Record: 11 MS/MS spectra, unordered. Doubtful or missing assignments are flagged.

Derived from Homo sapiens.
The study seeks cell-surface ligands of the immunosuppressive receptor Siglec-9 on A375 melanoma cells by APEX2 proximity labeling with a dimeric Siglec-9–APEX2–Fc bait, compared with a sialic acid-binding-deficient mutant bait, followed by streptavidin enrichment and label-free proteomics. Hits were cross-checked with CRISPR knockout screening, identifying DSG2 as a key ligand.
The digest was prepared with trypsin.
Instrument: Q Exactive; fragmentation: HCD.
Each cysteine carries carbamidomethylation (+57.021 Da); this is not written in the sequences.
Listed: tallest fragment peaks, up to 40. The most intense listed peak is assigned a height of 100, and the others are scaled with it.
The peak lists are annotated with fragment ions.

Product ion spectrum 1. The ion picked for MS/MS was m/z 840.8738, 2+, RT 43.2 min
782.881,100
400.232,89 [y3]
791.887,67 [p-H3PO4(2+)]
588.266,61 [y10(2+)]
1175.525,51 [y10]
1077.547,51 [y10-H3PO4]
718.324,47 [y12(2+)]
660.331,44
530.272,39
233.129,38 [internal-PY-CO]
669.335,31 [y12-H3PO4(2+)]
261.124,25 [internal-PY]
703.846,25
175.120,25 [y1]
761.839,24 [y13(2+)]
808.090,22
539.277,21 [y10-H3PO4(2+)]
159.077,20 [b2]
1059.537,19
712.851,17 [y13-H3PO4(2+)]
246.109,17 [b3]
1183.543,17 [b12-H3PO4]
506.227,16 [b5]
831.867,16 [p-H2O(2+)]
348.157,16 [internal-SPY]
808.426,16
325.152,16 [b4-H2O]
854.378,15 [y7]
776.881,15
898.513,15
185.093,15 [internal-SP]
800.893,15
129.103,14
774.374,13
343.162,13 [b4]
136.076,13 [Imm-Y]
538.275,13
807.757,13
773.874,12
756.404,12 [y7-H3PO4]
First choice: SASPYPSHSLSS[+79.9663]PQR
How sure: medium
Alternatives: SASPYPSHS[+79.9663]LSSPQR [very low]; SASPYPSHSLS[+79.9663]SPQR [very low]
Protein match: Zinc finger CCCH domain-containing protein 13 (ZC3H13, Q5T200)
Protein's organism: Homo sapiens
Observed mass: 1679.733 Da

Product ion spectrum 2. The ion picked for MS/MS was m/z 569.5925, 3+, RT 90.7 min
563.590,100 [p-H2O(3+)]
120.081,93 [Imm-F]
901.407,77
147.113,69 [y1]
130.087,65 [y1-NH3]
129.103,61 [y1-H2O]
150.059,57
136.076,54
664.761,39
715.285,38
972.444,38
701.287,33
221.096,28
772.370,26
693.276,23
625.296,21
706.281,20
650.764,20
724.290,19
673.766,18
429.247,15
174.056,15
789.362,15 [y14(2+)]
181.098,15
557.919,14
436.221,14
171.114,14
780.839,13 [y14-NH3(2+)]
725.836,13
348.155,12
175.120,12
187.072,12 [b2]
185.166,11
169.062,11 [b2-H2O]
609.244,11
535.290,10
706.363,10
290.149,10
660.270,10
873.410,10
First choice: EGAFSNFPISEETIK with a calcium ion in place of two protons (+37.947 Da) (unlocalised)
How sure: very low
Observed mass: 1705.756 Da

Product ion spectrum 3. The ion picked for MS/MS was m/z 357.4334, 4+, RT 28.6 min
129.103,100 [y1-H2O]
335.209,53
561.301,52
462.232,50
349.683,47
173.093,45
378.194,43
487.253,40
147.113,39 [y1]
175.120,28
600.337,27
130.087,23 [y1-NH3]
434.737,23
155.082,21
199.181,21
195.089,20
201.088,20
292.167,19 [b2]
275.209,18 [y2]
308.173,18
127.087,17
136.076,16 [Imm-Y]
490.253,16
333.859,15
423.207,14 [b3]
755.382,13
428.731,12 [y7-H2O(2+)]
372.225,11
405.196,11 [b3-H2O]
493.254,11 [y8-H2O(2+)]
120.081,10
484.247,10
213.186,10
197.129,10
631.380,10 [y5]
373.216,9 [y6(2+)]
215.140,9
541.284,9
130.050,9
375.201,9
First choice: KYMEENDQLKK isolated at M+1
How sure: high
Formula: C61H100N16O21S
Theoretical neutral mass: 1424.6970 Da
Matched intensity: 30%
Protein match: B-cell receptor-associated protein 31 (BCAP31, P51572)
Protein's organism: Homo sapiens
Observed mass: 1425.704 Da (M+1 peak)

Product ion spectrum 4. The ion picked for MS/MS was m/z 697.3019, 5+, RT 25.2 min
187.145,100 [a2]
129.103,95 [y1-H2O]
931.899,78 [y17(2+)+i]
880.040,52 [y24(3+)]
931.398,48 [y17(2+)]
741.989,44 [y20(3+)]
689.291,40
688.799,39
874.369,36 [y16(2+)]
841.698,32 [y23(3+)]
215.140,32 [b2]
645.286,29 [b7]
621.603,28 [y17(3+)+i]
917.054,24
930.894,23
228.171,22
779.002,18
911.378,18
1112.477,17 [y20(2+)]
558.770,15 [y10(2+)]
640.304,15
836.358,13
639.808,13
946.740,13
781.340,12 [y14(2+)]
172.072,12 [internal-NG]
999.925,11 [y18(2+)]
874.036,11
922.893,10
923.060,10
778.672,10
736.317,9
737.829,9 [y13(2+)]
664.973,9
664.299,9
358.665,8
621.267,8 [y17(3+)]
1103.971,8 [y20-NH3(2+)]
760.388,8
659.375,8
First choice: TLNGGSDAQDGNQPQHNGESNEDSKDNHEASTK isolated at M+1
How sure: medium
Alternatives: TLNGGSDAQDGN[+0.9840]QPQHNGESNEDSKDNHEASTK [very low]; TLN[+0.9840]GGSDAQDGNQPQHNGESNEDSKDNHEASTK [very low]
Protein match: PC4 and SFRS1-interacting protein (PSIP1, O75475)
Protein's organism: Homo sapiens
Observed mass: 3481.473 Da (M+1 peak)

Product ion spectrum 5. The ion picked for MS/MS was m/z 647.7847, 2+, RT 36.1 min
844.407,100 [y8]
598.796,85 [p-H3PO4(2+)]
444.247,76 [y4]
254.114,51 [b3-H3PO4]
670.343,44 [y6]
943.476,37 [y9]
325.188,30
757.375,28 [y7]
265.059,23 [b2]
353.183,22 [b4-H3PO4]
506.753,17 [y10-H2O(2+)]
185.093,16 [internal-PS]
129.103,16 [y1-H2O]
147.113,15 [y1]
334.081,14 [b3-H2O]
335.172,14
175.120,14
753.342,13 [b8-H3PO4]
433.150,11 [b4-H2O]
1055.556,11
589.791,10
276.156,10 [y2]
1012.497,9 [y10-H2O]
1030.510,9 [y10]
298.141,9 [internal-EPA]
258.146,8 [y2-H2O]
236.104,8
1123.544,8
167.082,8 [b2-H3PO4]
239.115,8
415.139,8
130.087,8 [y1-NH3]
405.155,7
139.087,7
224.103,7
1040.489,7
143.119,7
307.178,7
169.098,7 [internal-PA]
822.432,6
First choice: S[+79.9663]PSVSSPEPAEK
How sure: fairly high
Formula: C51H84N13O24P
Theoretical neutral mass: 1293.5490 Da
Matched intensity: 80%
Protein match: Serine/arginine repetitive matrix protein 2 (SRRM2, Q9UQ35)
Protein's organism: Homo sapiens
Observed mass: 1293.555 Da

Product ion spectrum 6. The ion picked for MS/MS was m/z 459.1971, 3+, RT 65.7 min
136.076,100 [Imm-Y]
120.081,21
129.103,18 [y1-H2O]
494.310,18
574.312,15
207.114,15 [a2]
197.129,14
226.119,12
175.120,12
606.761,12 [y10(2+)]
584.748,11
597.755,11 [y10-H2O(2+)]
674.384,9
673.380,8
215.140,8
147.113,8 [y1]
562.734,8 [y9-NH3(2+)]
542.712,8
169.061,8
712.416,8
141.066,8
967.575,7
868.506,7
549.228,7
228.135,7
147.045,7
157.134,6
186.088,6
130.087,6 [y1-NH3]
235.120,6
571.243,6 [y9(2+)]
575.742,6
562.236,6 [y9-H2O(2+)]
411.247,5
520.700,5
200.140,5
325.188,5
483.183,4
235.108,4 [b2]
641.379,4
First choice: YALYDATYETK with a calcium ion in place of two protons (+37.947 Da); the site is not settled
How sure: low
Observed mass: 1374.569 Da

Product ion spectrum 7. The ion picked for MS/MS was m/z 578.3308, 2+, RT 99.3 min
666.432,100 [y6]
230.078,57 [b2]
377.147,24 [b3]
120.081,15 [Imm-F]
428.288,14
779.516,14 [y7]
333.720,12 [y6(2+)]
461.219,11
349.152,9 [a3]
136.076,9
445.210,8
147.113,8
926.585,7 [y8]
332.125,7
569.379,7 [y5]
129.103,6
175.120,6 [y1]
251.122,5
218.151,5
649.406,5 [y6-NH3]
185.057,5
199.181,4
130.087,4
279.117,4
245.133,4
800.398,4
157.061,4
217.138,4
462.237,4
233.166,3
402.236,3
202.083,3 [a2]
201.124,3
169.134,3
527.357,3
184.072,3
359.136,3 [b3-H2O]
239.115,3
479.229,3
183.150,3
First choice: NN[+0.9840]FLPPIIAR
How sure: low
Alternatives: N[+0.9840]NFLPPIIAR [low]
Protein match: Discoidin, CUB and LCCL domain-containing protein 2 (DCBLD2, Q96PD2)
Protein's organism: Homo sapiens
Observed mass: 1154.647 Da

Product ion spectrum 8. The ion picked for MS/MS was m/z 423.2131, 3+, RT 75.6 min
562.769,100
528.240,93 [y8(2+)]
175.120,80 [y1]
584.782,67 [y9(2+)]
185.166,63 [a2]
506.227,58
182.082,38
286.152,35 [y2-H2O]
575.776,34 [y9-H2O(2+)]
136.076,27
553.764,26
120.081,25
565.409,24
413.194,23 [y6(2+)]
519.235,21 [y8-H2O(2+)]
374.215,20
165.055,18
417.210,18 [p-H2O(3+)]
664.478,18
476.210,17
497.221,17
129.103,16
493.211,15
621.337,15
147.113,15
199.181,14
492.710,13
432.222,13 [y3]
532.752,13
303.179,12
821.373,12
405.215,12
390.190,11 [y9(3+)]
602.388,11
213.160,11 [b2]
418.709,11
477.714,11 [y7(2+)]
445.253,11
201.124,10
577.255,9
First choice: VLTELLEQER + a calcium ion in place of two protons (+37.947 Da) (site open)
How sure: fairly high
Protein match: Treacle protein (TCOF1, Q13428)
Protein's organism: Homo sapiens
Observed mass: 1266.617 Da

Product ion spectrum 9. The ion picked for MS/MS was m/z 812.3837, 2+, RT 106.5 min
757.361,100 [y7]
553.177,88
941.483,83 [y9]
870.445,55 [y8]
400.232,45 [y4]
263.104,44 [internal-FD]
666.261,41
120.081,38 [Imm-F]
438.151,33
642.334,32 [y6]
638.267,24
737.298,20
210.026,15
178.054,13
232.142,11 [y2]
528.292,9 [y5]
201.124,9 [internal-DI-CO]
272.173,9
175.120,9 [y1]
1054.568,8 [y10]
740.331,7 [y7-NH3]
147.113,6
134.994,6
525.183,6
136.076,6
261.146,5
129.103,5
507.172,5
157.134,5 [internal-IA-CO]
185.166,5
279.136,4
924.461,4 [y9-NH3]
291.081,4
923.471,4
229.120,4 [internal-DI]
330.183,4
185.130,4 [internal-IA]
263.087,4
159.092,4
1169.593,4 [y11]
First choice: CFFDIAIN[+0.9840]NQPAGR
How sure: fairly high
Formula: C71H106N20O22S
Theoretical neutral mass: 1622.7511 Da
Matched intensity: 60%
Protein match: Peptidyl-prolyl cis-trans isomerase G (PPIG, Q13427)
Protein's organism: Homo sapiens
Observed mass: 1622.753 Da

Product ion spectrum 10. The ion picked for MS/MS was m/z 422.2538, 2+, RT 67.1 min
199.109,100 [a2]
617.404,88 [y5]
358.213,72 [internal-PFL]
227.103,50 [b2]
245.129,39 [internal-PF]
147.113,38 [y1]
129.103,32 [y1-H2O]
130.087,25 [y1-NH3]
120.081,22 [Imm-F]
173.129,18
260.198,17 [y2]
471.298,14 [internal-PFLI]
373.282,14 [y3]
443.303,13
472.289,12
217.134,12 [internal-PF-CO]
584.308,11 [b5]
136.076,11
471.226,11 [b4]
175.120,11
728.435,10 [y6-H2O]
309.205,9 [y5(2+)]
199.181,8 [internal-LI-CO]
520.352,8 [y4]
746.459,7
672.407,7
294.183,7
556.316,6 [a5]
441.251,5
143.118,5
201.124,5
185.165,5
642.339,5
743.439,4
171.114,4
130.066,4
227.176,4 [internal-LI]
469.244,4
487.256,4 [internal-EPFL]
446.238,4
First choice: PEPFLIK
How sure: high
Formula: C42H66N8O10
Theoretical neutral mass: 842.4902 Da
Matched intensity: 82%
Protein match: U2 snRNP-associated SURP motif-containing protein (U2SURP, O15042)
Protein's organism: Homo sapiens
Observed mass: 842.493 Da
Cleavage: one end was not made by the enzyme

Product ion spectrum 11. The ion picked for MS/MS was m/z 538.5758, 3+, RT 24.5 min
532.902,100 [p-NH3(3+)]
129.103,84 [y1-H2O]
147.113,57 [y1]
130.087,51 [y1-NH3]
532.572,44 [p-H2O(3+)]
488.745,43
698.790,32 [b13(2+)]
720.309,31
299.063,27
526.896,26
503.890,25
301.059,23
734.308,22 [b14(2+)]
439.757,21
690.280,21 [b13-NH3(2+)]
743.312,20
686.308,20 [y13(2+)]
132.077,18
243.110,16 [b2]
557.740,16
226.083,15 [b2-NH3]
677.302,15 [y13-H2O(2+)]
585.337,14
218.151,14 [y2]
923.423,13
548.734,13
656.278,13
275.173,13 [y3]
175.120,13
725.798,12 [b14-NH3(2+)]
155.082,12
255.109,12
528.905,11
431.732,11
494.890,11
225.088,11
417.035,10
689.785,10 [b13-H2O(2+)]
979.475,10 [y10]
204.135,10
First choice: NQEKPSNSESSLGAK with a calcium ion in place of two protons (+37.947 Da); the site is not settled
How sure: low
Observed mass: 1612.706 Da